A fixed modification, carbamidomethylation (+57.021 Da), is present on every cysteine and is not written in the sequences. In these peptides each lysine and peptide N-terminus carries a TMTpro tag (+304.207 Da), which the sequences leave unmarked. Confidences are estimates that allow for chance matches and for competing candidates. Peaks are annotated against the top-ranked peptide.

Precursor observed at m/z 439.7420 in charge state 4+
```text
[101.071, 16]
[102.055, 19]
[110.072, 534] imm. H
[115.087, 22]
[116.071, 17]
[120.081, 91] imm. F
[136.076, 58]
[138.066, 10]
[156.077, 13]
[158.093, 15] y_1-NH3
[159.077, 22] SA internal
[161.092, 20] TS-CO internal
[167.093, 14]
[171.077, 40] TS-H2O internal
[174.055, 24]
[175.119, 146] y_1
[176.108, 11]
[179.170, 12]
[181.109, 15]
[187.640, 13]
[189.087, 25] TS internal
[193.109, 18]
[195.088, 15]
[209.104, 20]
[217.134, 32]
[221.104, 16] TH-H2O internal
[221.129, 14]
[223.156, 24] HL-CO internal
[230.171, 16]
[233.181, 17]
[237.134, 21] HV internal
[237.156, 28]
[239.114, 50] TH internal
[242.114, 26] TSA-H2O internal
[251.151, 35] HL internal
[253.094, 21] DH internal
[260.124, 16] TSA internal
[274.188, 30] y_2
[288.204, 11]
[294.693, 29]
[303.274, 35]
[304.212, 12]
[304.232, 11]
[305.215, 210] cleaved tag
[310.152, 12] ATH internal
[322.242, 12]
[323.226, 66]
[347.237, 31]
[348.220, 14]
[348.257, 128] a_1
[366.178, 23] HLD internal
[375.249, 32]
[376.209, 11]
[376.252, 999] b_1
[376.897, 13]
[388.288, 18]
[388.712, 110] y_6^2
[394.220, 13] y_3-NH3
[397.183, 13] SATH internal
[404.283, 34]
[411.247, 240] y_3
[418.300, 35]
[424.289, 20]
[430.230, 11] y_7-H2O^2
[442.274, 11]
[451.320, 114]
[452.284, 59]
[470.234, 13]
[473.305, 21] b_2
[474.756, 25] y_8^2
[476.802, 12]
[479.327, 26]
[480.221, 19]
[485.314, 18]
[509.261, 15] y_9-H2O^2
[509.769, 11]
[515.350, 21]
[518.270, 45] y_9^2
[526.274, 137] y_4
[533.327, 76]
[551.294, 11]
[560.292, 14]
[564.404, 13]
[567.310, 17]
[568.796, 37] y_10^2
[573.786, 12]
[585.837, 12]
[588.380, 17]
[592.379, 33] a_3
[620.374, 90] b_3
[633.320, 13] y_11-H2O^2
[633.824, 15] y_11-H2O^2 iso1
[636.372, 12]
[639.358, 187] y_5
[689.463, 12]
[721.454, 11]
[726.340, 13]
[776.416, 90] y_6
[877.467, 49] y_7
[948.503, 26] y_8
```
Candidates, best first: {"APFTSATHLDHVR": "99%"}
PTMs: only the fixed ones | Formula: C72[13C]7H123N21[15N]2O22 | Monoisotopic mass: 1754.9389 Da | Residues the ladder does not order: none

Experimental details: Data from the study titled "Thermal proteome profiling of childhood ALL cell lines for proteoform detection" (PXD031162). The sample under study is from Homo sapiens. Recorded for this sample: material: cells; health: childhood B cell precursor acute lymphoblastic leukemia; extract: soluble protein after heat treatment; fraction: 55. Proteolysis was carried out with trypsin. The instrument in this experiment was Q Exactive HF; ions were fragmented by HCD.